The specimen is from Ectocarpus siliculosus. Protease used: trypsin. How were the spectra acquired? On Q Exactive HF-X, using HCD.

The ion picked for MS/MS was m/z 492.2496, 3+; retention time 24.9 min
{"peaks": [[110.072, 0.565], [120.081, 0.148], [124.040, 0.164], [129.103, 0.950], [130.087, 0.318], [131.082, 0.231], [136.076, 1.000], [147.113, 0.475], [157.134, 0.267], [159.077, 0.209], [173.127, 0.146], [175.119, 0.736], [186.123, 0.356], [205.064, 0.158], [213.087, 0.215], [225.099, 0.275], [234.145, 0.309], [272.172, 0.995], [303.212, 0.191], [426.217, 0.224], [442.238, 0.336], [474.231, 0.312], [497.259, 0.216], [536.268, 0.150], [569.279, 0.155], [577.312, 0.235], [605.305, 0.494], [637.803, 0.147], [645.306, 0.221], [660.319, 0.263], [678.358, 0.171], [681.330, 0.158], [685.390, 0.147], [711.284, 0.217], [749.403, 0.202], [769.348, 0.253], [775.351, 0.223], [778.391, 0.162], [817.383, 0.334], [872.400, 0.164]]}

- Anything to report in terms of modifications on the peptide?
  Yes, as follows: oxidation on M10.

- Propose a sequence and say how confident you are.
  ISHSDSVADM[Oxidation]IRK, probability 99%

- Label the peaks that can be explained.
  [(110.072, "H immonium"), (129.103, "y(1)-H2O+"), (130.087, "y(1)-NH3+"), (147.113, "y(1)+"), (173.127, "a(2)+"), (303.212, "y(2)+"), (569.279, "y(10)++"), (637.803, "y(11)++"), (678.358, "y(5)+"), (681.330, "y(12)++"), (749.403, "y(6)+")]
Further peaks fit a co-eluting peptide: GREVYPDYANHR/3 at m/z 492.90, with y(1)+ 175.119, y(3)+ 426.217, b(4)+ 442.238, y(4)+ 497.259, b(5)+ 605.305, y(5)+ 660.319, b(7)+ 817.383, y(7)+ 872.400